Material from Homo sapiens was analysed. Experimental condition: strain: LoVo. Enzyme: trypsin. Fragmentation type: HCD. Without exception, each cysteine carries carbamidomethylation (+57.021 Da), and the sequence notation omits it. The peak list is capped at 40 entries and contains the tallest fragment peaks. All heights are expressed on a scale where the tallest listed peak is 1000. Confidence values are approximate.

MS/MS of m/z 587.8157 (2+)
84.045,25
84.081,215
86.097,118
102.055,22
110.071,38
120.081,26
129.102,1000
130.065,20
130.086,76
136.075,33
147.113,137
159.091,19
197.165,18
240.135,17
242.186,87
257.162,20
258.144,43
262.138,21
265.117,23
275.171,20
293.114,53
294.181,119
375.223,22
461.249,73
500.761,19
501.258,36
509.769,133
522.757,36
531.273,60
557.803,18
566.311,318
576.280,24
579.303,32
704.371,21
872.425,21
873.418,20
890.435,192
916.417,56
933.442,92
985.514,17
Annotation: 84.045 is imm. E-H2O | 84.081 is imm. K-NH3 | 86.097 is imm. L/I | 102.055 is imm. E | 129.102 is a1 | 130.086 is y1-NH3 | 147.113 is y1 | 159.091 is imm. W | 257.162 is y2-H2O | 258.144 is y2-NH3 | 275.171 is y2 | 461.249 is y3 | 500.761 is y8-H2O++ | 501.258 is y8-NH3++ | 509.769 is y8++ | 576.280 is y4 | 579.303 is p-NH3++ | 704.371 is y5 | 872.425 is y7-H2O | 890.435 is y7
Putative IDs:
#1 [+43.0058]-IKGEKDWQK | 99%
PTMs: carbamylation on the N-terminus
Monoisotopic mass: 1173.6142 Da
Share of listed intensity explained: 67%
Protein: DNA topoisomerase 1 (TOP1, P11387)
Species: Homo sapiens
Order taken from the database: G3-E4